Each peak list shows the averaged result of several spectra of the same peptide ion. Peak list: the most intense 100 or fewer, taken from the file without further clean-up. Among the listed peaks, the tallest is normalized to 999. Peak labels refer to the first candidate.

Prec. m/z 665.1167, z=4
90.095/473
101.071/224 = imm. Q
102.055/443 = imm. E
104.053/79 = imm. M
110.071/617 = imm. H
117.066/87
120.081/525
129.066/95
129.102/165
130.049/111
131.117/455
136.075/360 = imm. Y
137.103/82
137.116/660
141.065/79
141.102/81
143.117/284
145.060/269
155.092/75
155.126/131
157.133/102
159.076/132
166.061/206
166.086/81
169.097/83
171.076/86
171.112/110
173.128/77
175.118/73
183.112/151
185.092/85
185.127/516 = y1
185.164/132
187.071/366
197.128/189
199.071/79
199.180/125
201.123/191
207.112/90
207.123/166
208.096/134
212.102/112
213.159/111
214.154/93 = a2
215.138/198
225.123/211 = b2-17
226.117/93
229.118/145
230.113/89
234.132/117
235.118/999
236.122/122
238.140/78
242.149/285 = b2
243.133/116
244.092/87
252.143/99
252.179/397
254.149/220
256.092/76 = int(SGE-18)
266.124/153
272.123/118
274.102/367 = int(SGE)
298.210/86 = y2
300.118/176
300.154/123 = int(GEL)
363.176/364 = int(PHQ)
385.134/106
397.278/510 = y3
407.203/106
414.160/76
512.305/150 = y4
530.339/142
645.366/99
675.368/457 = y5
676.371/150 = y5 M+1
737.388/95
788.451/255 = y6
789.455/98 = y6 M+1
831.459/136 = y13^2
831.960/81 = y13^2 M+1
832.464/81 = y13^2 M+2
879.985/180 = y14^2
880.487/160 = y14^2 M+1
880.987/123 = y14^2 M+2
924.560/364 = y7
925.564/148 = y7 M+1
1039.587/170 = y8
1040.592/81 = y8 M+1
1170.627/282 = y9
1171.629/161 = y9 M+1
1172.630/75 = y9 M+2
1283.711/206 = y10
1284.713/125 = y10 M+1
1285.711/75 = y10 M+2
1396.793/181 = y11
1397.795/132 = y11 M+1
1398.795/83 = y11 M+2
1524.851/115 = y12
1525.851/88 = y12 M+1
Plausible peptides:
1. IQSGELSAIPHQLIMDK[+8.0142]IYDVLR[+10.0083] - secure, 99%
PTMs: a heavy SILAC label on K17 and a heavy SILAC label on R23; Share of listed intensity explained: 45%; From protein: D-tagatose-1,6-bisphosphate aldolase subunit GatZ (gatZ, P0C8J8); Taxon: Escherichia coli

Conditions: The sample was obtained from Escherichia coli. Fragmentation by HCD.